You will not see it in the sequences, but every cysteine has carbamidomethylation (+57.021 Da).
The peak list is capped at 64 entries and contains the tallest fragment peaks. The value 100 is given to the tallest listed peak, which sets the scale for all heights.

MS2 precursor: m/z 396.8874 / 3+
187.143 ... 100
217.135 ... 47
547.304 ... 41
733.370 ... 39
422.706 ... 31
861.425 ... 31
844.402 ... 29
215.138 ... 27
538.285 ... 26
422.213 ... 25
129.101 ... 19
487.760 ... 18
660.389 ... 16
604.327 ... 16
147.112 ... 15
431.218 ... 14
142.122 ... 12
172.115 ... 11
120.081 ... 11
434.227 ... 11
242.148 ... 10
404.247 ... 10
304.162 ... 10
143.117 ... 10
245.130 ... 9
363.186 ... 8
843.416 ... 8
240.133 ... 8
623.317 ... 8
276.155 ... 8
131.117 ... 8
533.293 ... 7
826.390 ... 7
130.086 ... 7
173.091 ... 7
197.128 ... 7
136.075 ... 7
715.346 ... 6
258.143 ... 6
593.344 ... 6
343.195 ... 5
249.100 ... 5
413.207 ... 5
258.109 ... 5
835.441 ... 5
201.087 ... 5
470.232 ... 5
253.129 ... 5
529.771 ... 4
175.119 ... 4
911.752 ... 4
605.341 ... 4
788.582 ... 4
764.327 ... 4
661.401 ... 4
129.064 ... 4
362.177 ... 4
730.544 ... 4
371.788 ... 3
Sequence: ITLQEAEKEK
Match confidence: 99%
Other contenders: none found
Theoretical neutral mass: 1187.6398 Da
Error: +0.5 ppm
Matched intensity: 62%
Cleavages seen: 9 of 9
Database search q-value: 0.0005
Labelled peaks: y1 147.112; y2 276.155; y3 404.247; y4 533.293; y5 604.327; y6 733.370; y7 861.425; y7 2+ 431.218; y8 2+ 487.760; y9 2+ 538.285; b2 215.138; y1-H2O 129.101; y1-NH3 130.086; y2-H2O 258.143; y7-H2O 843.416; y7-NH3 844.402; y7-H2O 2+ 422.213; y7-NH3 2+ 422.706; y9-NH3 2+ 529.771; b2-H2O 197.128; a2 187.143; int. EA-CO 173.091; int. EA 201.087; int. LQ 242.148; int. QE 258.109; int. TLQ 343.195

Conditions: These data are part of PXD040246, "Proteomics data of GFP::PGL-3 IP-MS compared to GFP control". organism=Caenorhabditis elegans. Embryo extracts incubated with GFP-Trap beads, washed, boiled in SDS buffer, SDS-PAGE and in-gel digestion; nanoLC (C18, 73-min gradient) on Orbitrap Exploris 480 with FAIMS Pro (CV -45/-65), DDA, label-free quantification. Proteins were digested with trypsin. Instrument: Orbitrap Exploris 480; fragmentation: HCD.